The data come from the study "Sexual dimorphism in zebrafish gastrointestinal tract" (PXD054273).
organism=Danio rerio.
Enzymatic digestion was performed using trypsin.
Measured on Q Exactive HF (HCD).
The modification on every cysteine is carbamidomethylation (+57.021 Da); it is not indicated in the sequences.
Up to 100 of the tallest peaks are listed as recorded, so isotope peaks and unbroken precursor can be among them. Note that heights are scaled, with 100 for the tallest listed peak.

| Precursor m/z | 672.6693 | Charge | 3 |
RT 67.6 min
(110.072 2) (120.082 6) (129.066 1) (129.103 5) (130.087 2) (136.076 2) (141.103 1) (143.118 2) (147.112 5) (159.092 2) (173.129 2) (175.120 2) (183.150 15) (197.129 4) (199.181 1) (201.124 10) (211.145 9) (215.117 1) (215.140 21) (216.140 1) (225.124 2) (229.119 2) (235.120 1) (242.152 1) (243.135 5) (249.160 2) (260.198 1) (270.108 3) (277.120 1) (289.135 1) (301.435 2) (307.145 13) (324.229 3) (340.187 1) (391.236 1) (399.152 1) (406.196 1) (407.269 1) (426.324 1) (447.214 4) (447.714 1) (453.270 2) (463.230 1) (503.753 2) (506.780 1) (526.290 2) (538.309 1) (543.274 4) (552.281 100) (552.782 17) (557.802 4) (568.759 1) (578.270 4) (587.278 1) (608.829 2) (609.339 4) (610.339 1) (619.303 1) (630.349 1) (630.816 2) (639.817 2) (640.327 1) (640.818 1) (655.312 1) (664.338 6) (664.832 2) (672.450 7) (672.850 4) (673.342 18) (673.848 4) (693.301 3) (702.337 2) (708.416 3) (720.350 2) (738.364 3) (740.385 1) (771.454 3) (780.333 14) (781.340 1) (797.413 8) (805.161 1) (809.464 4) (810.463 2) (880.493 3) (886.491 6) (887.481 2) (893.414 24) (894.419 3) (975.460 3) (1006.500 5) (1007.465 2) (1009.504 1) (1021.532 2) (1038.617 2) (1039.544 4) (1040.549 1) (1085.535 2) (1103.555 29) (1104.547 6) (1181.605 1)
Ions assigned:
110.072	imm. H
120.082	imm. F
129.103	y1-H2O
130.087	y1-NH3
147.112	y1
197.129	b2
260.198	y2
391.236	y3
447.214	b4-H2O
538.309	y4
568.759	b11++
609.339	y5
610.339	y5 iso1
619.303	b6-H2O
630.816	y12-H2O++
639.817	y12++
708.416	y6
720.350	b7-H2O
738.364	b7
809.464	y7
810.463	y7 iso1
880.493	y8
1007.465	b10
1181.605	y11
Top hit: VPHMATTPGDEATVAFMLK - probable
Modifications: none
Molecular formula: C89H142N22O27S2
Calculated mass: 2014.9856 Da
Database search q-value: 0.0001
Observed mass: 2014.986 Da
Residues the ladder does not order: V1-P2, H3-T7, G9-D10